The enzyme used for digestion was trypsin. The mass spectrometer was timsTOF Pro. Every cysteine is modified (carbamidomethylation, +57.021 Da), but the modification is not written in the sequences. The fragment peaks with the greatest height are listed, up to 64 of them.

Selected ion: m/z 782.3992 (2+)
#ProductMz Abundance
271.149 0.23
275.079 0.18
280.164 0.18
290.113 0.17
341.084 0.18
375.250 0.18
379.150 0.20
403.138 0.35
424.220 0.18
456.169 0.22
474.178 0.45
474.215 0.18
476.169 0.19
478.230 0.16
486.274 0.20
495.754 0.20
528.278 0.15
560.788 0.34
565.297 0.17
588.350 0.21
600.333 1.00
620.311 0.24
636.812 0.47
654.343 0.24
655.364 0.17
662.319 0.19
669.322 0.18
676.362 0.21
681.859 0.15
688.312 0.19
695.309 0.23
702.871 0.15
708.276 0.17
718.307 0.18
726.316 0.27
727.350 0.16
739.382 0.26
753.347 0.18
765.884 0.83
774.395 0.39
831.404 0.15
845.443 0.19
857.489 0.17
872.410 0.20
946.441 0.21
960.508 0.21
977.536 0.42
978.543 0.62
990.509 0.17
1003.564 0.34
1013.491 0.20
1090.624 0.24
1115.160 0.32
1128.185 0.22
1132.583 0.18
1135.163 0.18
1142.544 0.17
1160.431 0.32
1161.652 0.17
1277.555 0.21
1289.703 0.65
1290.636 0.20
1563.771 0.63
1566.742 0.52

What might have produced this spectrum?
CNQALTYLPQLDK
Match confidence: firm, 99%

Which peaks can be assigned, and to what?
600.333,y5+
977.536,y8+ +TYL
1090.624,y9+ +L
1161.652,y10+ +A
1289.703,y11+ +Q
275.079,b2+ +CN
403.138,b3+ +Q
474.178,b4+ +A
688.312,b6+ +LT
960.508,y8-NH3+
456.169,b4-H2O+
946.441,b8-H2O+

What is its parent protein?
Starch-binding associating with outer membrane (SAMN05444388_10451, A0A1M5M536), residues 118 to 130.

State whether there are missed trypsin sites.
Missed sites: 0.

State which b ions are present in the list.
b2, b3, b4 and b6.

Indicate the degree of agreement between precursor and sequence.
Since the calculated m/z is 782.3954, the error works out to +4.8 ppm.